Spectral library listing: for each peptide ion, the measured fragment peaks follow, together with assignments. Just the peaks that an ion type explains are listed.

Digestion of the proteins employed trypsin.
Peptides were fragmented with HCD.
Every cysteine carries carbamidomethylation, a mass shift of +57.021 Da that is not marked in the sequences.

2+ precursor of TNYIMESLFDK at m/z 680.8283
147.113 : 371 y1
188.104 : 153 a2
199.071 : 135 b2-NH3
216.098 : 999 b2
262.141 : 143 y2
379.162 : 287 b3
409.210 : 250 y3
522.292 : 117 y4
609.321 : 228 y5
738.365 : 206 y6
869.409 : 799 y7
982.497 : 357 y8
1145.550 : 283 y9
Conf.: 99%

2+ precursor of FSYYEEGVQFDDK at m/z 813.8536
207.113 : 677 a2
228.135 : 179 internal VQ
235.108 : 358 b2
262.141 : 393 y2
265.119 : 163 internal YE-CO
285.155 : 152 internal GVQ
293.113 : 507 internal YE
299.139 : 540 internal YY-CO
327.135 : 228 internal YY
370.172 : 557 a3
377.166 : 290 y3
380.159 : 577 b3-H2O
524.236 : 618 y4
634.273 : 138 y5-H2O
635.269 : 379 y5-NH3
652.298 : 540 y5
808.391 : 973 y7
937.420 : 781 y8
1048.469 : 166 y9-H2O
1066.468 : 864 y9
1229.526 : 999 y10
1392.602 : 334 y11
1479.629 : 220 y12
Conf.: 99%